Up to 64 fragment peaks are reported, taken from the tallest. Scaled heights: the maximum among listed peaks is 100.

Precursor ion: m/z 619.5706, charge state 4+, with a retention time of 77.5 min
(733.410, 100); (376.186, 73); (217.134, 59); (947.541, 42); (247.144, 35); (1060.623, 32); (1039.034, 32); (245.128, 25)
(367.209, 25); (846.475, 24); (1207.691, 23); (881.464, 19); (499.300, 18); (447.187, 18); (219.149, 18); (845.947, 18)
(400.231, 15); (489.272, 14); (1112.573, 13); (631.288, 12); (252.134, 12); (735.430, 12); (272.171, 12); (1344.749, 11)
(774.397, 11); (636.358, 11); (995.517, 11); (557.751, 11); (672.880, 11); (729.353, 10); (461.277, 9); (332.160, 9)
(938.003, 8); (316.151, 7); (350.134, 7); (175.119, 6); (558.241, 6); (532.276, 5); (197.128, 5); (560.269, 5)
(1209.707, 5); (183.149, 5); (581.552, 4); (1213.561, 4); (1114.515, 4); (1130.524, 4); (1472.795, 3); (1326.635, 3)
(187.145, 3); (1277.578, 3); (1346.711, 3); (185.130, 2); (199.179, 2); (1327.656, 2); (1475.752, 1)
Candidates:
1. GPPFSDLASMQHFITLPHVQPR | 0.99
Error: +0.2 ppm
Intensity explained: 67%
Protein's organism: Mus musculus
Annotated peaks:
- 175.12: y(1)
- 272.17: y(2)
- 400.23: y(3)
- 499.30: y(4)
- 636.36: y(5)
- 733.41: y(6)
- 367.21: y(6)++
- 947.54: y(8)
- 1060.62: y(9)
- 1207.69: y(10)
- 1344.75: y(11)
- 672.88: y(11)++
- 1472.80: y(12)
- 845.95: y(14)++
- 881.46: y(15)++
- 938.00: y(16)++
- 995.52: y(17)++
- 1039.03: y(18)++
- 1112.57: y(19)++
- 774.40: y(20)+++
- 252.13: b(3)
- 185.13: internal LA
- 217.13: internal PF-CO
- 245.13: internal PF
- 316.15: internal SDL
- 332.16: internal PFS
- 350.13: internal FSD
- 447.19: internal PFSD
- 560.27: internal PFSDL

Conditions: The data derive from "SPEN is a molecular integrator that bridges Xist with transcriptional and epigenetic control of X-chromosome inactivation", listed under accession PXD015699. Organism: Mus musculus. The sample: material: nuclear extract; extract: GFP-trap immunoprecipitate. Protein digestion was performed with trypsin. The peptide ions were fragmented by HCD; the mass spectrometer was Q Exactive HF-X.